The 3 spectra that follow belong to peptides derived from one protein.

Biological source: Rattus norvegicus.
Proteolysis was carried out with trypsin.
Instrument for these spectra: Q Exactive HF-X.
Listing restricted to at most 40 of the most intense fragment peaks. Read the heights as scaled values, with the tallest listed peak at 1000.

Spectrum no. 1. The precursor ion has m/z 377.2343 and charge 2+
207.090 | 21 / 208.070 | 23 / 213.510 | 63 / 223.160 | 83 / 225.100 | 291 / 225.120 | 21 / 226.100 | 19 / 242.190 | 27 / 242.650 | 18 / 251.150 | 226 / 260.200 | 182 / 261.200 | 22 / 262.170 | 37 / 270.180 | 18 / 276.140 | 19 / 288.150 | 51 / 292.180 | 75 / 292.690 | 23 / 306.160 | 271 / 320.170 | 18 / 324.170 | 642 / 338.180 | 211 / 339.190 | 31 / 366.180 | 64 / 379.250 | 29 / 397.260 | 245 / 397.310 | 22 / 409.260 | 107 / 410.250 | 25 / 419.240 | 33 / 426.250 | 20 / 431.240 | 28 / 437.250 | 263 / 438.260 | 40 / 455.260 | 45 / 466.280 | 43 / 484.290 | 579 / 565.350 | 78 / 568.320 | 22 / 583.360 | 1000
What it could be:
1. GIVSHLK [95%]
Ions assigned: [(207.090, "int SH-H2O"), (225.100, "int SH"), (242.190, "a3"), (242.650, "y4^2"), (251.150, "int HL"), (260.200, "y2"), (270.180, "b3"), (292.180, "y5^2"), (306.160, "int VSH-H2O"), (324.170, "int VSH"), (379.250, "y3-H2O"), (397.260, "y3"), (437.250, "int IVSH"), (466.280, "y4-H2O"), (484.290, "y4"), (565.350, "y5-H2O"), (583.360, "y5")]

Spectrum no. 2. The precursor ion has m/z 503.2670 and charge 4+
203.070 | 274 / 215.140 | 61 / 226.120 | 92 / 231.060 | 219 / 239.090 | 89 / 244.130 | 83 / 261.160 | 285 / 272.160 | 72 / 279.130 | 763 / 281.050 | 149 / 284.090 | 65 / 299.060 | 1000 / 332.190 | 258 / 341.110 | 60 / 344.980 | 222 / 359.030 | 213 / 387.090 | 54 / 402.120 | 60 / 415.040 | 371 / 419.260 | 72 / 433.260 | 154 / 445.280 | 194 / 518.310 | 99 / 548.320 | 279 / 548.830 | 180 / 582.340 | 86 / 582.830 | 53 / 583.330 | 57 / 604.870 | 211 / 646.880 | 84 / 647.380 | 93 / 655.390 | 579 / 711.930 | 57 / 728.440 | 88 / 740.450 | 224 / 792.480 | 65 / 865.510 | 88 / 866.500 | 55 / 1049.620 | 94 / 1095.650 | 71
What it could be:
1. DDNGEGITIFRPLHLANK [99%]
Ions assigned: [(203.070, "a2"), (215.140, "int IT"), (231.060, "b2"), (244.130, "y2-NH3"), (261.160, "y2"), (272.160, "int GIT"), (332.190, "y3"), (402.120, "b4"), (445.280, "y4"), (518.310, "int TIFR"), (548.320, "y9^2"), (582.340, "y5"), (604.870, "y10^2"), (646.880, "y11-NH3^2"), (647.380, "y11-NH3^2+i"), (655.390, "y11^2"), (711.930, "y12^2"), (740.450, "y13^2"), (792.480, "y7"), (1095.650, "y9")]

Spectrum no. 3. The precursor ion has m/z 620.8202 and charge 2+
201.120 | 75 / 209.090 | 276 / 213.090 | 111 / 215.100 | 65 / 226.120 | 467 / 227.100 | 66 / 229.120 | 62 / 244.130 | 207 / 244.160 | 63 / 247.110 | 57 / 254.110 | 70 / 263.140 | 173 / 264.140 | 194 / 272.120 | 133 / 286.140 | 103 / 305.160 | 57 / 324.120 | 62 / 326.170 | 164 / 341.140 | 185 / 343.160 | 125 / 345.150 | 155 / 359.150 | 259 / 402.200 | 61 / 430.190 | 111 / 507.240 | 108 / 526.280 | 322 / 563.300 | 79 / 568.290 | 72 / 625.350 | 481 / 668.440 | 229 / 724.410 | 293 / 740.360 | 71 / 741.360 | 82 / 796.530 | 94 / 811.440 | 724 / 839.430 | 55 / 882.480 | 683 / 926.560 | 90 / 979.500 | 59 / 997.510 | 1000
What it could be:
1. DKDASVVGFFR [99%]
Ions assigned: [(226.120, "b2-H2O"), (227.100, "b2-NH3"), (244.130, "b2"), (305.160, "y2-NH3"), (341.140, "b3-H2O"), (359.150, "b3"), (430.190, "b4"), (526.280, "y4"), (563.300, "y10^2"), (625.350, "y5"), (724.410, "y6"), (811.440, "y7"), (882.480, "y8"), (979.500, "y9-H2O"), (997.510, "y9")]

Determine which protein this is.
Protein disulfide-isomerase A3 (Pdia3, P11598).

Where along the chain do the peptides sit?
GIVSHLK (123-129), DKDASVVGFFR (151-161), DDNGEGITIFRPLHLANK (197-214).

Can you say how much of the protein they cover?
covered=36; length=505 residues; coverage=7%